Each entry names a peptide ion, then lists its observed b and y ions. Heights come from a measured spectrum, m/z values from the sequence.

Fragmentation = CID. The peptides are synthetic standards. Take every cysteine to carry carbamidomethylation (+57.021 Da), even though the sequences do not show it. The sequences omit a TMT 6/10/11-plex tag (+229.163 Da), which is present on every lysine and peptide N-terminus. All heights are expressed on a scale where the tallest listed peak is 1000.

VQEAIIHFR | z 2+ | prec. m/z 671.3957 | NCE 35
1167.6724 (310) <b8>
1020.6039 (320) <b7>
1013.5527 (980) <y8>
885.4941 (280) <y7>
883.5450 (1000) <b6>
770.4610 (650) <b5>
756.4515 (690) <y6>
685.4144 (120) <y5>
657.3769 (380) <b4>
586.3398 (690) <b3>
584.3398 (220) <b8^2>
572.3303 (260) <y4>
510.8056 (650) <b7^2>
459.2463 (290) <y3>
457.2972 (250) <b2>
443.2507 (20) <y7^2>
343.2108 (30) <y5^2>
329.2386 (480) <b1>
322.1874 (140) <y2>
286.6688 (10) <y4^2>

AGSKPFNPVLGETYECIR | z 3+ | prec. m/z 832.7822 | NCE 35
1694.8207 (30) <y14>
1450.6995 (30) <y12>
1356.8040 (10) <b9>
1336.6566 (210) <y11>
1239.6038 (50) <y10>
1161.6139 (120) <b17^2>
1160.6829 (100) <b7>
1140.5354 (350) <y9>
1105.0718 (40) <b16^2>
1098.5697 (60) <y17^2>
1070.0590 (20) <y16^2>
1046.6399 (30) <b6>
1027.4513 (410) <y8>
1026.5430 (60) <y15^2>
1025.0565 (130) <b15^2>
970.4299 (60) <y7>
960.5352 (30) <b14^2>
879.0035 (40) <b13^2>
847.9140 (10) <y14^2>
841.3873 (80) <y6>
802.5187 (200) <b4>
799.3876 (30) <y13^2>
763.9584 (130) <b11^2>
740.3396 (80) <y5>
735.4477 (470) <b10^2>
725.8534 (50) <y12^2>
678.9056 (650) <b9^2>
668.8319 (20) <y11^2>
629.3714 (300) <b8^2>
620.3055 (20) <y10^2>
580.8450 (1000) <b7^2>
577.2762 (30) <y4>
570.7713 (10) <y9^2>
523.8236 (120) <b6^2>
450.2894 (20) <b5^2>
448.2337 (60) <y3>
445.2608 (30) <b3>
401.7630 (140) <b4^2>
301.2073 (20) <b1>

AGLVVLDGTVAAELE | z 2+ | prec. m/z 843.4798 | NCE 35
1425.8151 (318) <b13>
1296.7725 (409) <b12>
1225.7354 (454) <b11>
1215.6467 (91) <y12>
1154.6982 (1000) <b10>
1116.5782 (227) <y11>
1055.6299 (273) <b9>
1017.5099 (273) <y10>
954.5822 (182) <b8>
904.4258 (273) <y9>
897.5607 (364) <b7>
789.3989 (409) <y8>
782.5338 (637) <b6>
732.3774 (637) <y7>
669.4497 (773) <b5>
631.3297 (182) <y6>
570.3813 (409) <b4>
532.2613 (546) <y5>
471.3128 (227) <b3>
461.2242 (136) <y4>
390.1871 (91) <y3>
358.2288 (91) <b2>
301.2073 (91) <b1>
261.1445 (91) <y2>

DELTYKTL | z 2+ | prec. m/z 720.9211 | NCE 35
1096.6451 (460) <y7>
967.6025 (550) <y6>
854.5185 (540) <y5>
851.4348 (130) <b5>
753.4708 (310) <y4>
688.3715 (1000) <b4>
655.3738 (810) <b7^2>
604.8500 (1000) <b6^2>
590.4075 (470) <y3>
587.3238 (350) <b3>
548.8262 (10) <y7^2>
474.2397 (570) <b2>
377.2390 (20) <y4^2>
345.1971 (490) <b1>

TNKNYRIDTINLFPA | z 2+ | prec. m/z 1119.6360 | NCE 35
1677.9689 (10) <b10>
1463.8370 (40) <b8>
1079.6250 (10) <b5>
1075.1122 (30) <b14^2>
1026.5857 (1000) <b13^2>
1003.5459 (40) <y9>
954.5306 (20) <y14^2>
953.0516 (510) <b12^2>
916.5616 (10) <b4>
897.5092 (160) <y13^2>
896.5095 (260) <b11^2>
839.4880 (50) <b10^2>
782.9460 (20) <b9^2>
732.4222 (250) <b8^2>

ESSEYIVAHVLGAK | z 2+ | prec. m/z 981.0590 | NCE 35
1602.9053 (90) <y13>
1585.8423 (180) <b13>
1515.8733 (90) <y12>
1514.8052 (90) <b12>
1457.7838 (330) <b11>
1428.8412 (60) <y11>
1344.6997 (410) <b10>
1299.7986 (320) <y10>
1245.6312 (450) <b9>
1136.7354 (270) <y9>
1108.5724 (880) <b8>
1037.5353 (880) <b7>
1023.6512 (610) <y8>
938.4669 (1000) <b6>
924.5828 (930) <y7>
853.5457 (870) <y6>
825.3828 (750) <b5>
801.9563 (100) <y13^2>
793.4248 (60) <b13^2>
757.9062 (110) <b12^2>
729.3955 (30) <b11^2>
716.4868 (510) <y5>
672.8535 (70) <b10^2>
662.3195 (440) <b4>
650.4030 (10) <y10^2>
623.3193 (100) <b9^2>
617.4184 (800) <y4>
568.8713 (10) <y9^2>
533.2769 (80) <b3>
504.3343 (590) <y3>
447.3128 (140) <y2>
446.2448 (100) <b2>
376.2757 (330) <y1>
359.2128 (100) <b1>

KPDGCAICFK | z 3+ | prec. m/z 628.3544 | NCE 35
1296.6278 (60) <y9>
1200.6812 (30) <b7>
1087.5970 (30) <b6>
1084.5481 (260) <y7>
1027.5266 (10) <y6>
867.4960 (50) <y5>
856.5293 (30) <b4>
799.5078 (30) <b3>
796.4589 (120) <y4>
754.3937 (50) <b9^2>
684.4809 (110) <b2>
683.3748 (390) <y3>
680.8595 (160) <b8^2>
648.8176 (40) <y9^2>
600.8442 (310) <b7^2>
587.4281 (160) <b1>
544.3022 (340) <b6^2>
523.3442 (190) <y2>
508.7836 (160) <b5^2>
400.2575 (1000) <b3^2>
376.2757 (110) <y1>
342.1910 (30) <y3^2>
294.2177 (70) <b1^2>

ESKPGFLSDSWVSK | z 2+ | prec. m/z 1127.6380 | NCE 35
1896.0631 (40) <y13>
1879.0002 (70) <b13>
1809.0311 (20) <y12>
1791.9681 (130) <b12>
1692.8998 (60) <b11>
1506.8204 (40) <b10>
1451.7732 (930) <y11>
1419.7885 (880) <b9>
1354.7205 (50) <y10>
1304.7615 (40) <b8>
1297.6990 (40) <y9>
1217.7294 (120) <b7>
1150.6306 (110) <y8>
1104.6454 (170) <b6>
1037.5465 (230) <y7>
957.5770 (40) <b5>
950.5145 (90) <y6>
948.5352 (570) <y13^2>
940.0037 (70) <b13^2>
905.0192 (60) <y12^2>
900.5555 (30) <b4>
896.4877 (130) <b12^2>
846.9535 (40) <b11^2>
835.4875 (1000) <y5>
803.5027 (650) <b3>
753.9139 (60) <b10^2>
748.4555 (80) <y4>
726.3903 (20) <y11^2>
710.3978 (150) <b9^2>
677.8638 (20) <y10^2>
609.3683 (20) <b7^2>
562.3762 (100) <y3>
463.3078 (320) <y2>
446.2448 (30) <b2>
376.2757 (80) <y1>
359.2128 (40) <b1>